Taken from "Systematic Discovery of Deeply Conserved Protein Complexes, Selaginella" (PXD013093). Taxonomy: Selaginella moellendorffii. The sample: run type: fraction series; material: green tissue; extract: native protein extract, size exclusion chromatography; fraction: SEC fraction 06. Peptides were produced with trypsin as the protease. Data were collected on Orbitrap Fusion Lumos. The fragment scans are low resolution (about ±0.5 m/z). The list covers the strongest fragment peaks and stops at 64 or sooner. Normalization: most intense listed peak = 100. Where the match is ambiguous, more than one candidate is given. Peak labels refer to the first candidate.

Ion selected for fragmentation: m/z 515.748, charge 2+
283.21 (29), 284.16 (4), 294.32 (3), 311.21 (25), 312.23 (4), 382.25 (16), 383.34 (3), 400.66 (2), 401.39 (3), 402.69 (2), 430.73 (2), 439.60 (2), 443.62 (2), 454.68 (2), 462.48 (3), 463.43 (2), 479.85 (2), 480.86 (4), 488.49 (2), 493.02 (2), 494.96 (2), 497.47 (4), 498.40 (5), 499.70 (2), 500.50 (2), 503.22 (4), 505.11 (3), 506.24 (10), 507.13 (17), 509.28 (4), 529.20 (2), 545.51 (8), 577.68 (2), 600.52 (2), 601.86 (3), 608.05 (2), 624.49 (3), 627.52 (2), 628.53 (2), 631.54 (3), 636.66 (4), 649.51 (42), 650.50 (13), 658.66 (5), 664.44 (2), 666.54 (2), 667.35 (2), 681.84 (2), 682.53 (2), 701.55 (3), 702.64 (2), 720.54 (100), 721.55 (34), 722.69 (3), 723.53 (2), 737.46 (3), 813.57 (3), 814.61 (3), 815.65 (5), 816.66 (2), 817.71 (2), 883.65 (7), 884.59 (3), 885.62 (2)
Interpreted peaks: 283.21 = a2+; 294.32 = y2+; 311.21 = b2+; 382.25 = b3+; 383.34 = b3+ M+1; 507.13 = precursor-H2O++; 631.54 = y5-H2O+; 649.51 = y5+; 650.50 = y5+ M+1; 720.54 = y6+; 721.55 = y6+ M+1; 737.46 = b6+; 883.65 = y7+
First choice: FYAPEEFK
Chance of being right: 0.99
Modifications: none
Elemental formula: C51H67N9O14
Calculated mass: 1029.4807 Da
Intensity explained: 67%
Observed mass: 1029.481 Da